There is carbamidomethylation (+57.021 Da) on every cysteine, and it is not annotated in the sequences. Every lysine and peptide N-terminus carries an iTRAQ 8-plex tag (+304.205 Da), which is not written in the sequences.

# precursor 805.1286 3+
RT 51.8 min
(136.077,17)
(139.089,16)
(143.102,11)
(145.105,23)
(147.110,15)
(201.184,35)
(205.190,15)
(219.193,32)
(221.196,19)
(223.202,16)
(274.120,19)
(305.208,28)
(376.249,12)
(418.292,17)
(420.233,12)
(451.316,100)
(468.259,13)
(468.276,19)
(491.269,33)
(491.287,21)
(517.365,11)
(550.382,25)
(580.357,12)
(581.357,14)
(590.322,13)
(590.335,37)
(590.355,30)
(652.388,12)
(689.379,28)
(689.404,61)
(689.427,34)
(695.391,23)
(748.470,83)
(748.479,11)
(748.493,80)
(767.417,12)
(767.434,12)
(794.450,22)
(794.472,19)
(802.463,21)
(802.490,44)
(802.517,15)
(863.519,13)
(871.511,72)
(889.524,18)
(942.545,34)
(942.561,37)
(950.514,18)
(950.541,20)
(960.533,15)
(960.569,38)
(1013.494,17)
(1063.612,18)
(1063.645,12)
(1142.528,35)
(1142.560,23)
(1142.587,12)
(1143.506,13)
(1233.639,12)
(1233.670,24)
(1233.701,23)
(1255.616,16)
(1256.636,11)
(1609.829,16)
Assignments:
- 305.208: whole tag
- 376.249: b1
- 451.316: y1
- 491.269: b2
- 550.382: y2
- 590.335: b3
- 689.404: b4
- 748.493: y4
- 802.490: b5
- 863.519: y5
- 871.511: b6-H2O
- 889.524: b6
- 942.561: b7-H2O
- 950.541: y6
- 960.569: b7
- 1063.645: y7
- 1233.670: b10-H2O
Peptide candidates:
1. ADVVISAFGSVLSDPTVK (confidence 99%)
Mods: only the fixed ones
Elemental formula: C95[13C]14H181N25[15N]2O33
Calculated monoisotopic mass: 2412.3726 Da
Error: -3.6 ppm
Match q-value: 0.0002
Source protein: Dihydropyrimidine dehydrogenase [NADP(+)] (DPYD, A0ABI7YEE6)
Position in protein: 431-448
Measured neutral mass: 2412.364 Da
Order not shown by the fragments: F8-V11, P15-T16

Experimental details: organism=Felis catus. Sample details: time: 7 days post-infection. The proteins were cleaved with trypsin. Acquisition was done on TripleTOF 5600.